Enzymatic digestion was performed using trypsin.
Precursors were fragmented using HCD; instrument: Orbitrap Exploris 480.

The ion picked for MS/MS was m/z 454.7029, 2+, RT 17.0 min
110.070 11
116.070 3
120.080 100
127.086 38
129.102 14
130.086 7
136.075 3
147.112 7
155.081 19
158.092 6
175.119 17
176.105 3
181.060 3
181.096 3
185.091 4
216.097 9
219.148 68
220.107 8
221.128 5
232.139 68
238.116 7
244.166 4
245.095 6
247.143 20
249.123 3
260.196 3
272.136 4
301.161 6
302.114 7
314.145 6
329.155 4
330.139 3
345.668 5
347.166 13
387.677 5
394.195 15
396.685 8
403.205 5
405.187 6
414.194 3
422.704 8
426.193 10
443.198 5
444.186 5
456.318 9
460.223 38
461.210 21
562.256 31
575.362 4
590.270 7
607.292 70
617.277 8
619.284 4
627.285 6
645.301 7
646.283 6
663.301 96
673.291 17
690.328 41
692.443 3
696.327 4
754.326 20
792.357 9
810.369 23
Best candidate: GPM[Oxidation]FGNNR
Posterior probability: 0.99
Theoretical neutral mass: 907.3970 Da | Mass error: -6.4 ppm | Bonds covered: 6 of 7 | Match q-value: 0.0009 | Precursor neutral mass: 907.391 Da | Residues whose order the peaks leave open: none
Peak labels: 120.08 -> imm F, 127.09 -> a2+, 155.08 -> b2+, 158.09 -> y1-NH3+, 175.12 -> y1+, 238.12 -> b3-CH4SO+, 272.14 -> y2-NH3+, 302.11 -> b3+, 394.20 -> y7-CH4SO++, 403.21 -> y3+, 422.70 -> precursor-CH4SO++, 426.19 -> y7++, 443.20 -> y4-NH3+, 460.22 -> y4+, 590.27 -> y5-NH3+, 607.29 -> y5+, 690.33 -> y6-CH4SO+, 754.33 -> y6+